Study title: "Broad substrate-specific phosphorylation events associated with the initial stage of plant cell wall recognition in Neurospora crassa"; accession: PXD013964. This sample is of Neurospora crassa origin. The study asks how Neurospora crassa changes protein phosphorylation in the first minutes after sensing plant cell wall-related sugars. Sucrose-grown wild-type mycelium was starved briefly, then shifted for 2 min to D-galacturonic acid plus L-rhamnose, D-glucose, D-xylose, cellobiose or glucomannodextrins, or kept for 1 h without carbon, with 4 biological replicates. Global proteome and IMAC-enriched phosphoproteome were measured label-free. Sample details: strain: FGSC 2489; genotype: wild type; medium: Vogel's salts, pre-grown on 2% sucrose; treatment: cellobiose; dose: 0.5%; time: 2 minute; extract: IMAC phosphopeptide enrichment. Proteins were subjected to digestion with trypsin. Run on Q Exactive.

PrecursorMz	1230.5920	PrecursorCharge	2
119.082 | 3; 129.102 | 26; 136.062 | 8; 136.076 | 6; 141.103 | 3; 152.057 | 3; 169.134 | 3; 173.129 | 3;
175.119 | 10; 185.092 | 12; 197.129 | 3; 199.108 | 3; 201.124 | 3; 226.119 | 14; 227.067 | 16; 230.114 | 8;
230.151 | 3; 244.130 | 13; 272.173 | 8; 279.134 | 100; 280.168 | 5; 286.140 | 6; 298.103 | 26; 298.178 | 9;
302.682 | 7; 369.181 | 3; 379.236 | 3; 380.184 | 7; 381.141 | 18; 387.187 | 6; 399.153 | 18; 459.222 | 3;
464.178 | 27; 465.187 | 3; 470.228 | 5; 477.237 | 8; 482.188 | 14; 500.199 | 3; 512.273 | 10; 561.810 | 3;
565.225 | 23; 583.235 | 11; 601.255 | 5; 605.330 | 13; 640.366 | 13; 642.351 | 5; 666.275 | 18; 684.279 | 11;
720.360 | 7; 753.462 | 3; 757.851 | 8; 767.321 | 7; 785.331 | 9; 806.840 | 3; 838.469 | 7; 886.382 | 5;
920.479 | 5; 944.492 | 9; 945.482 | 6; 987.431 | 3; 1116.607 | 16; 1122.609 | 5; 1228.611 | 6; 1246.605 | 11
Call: unassigned
Measured neutral mass: 2459.169 Da